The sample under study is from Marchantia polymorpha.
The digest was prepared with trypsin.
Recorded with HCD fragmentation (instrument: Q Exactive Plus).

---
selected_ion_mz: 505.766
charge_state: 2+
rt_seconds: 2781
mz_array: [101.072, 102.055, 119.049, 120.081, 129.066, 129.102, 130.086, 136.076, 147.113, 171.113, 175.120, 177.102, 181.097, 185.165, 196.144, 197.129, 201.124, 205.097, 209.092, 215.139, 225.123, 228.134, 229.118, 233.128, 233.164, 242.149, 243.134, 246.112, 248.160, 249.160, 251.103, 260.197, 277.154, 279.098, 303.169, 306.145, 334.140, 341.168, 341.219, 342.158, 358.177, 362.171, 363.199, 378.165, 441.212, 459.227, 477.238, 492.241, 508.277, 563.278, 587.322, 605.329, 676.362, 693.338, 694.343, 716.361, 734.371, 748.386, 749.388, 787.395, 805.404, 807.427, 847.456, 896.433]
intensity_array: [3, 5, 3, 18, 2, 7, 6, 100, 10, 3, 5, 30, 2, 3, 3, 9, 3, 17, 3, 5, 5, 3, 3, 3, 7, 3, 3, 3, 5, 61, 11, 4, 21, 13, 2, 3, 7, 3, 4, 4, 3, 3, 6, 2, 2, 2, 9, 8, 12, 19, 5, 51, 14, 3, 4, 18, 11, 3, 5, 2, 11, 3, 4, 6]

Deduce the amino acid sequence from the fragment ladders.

Precursor (2+) at m/z 505.766: neutral mass 1009.517 Da.

y-ion ladder, read starting at the C-terminus, from H2O plus a proton (19.018):
y1 147.113: +128.095 = K
y2 248.160: +101.047 = T
y4 508.277: +260.117 = perhaps L/I + M(+15.99), or P + Y (order unknown)
y5 605.329: +97.052 = P
y6 734.371: +129.042 = E
y7 847.456: +113.085 = L/I
The whole peptide (MH+) lies 163.07 above the last y ion, matching Y

From these steps alone: YLEP{260.117}TK. L stands for leucine or isoleucine, which have the same mass.

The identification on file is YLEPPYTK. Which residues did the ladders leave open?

Gap 260.117 -> PY (260.116)
Its calculated mass is 1009.512 Da, and the precursor gives 1009.517.

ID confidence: 0.99
Interpreted peaks: Y immonium at 136.076; a2 at 249.160; y5 at 605.329; b2 at 277.154; y6-H2O at 716.361; y4 at 508.277; y6 at 734.371; y1 at 147.113; y1-H2O at 129.102; y1-NH3 at 130.086; y2 at 248.160; internal-LE-CO at 215.139; E immonium at 102.055; internal-LE-H2O at 225.123; y5-H2O at 587.322; y7 at 847.456; internal-LE at 243.134; internal-PYT at 362.171; internal-PPY at 358.177; internal-PPYT at 459.227; y5 2+ at 303.169
Likely also present: GFELAESTR, charge 2, m/z 505.25; its peaks: y1 at 175.120; b2 at 205.097; b3 at 334.140; y3 at 363.199; y4 at 492.241; y5 at 563.278; y6 at 676.362; y7 at 805.404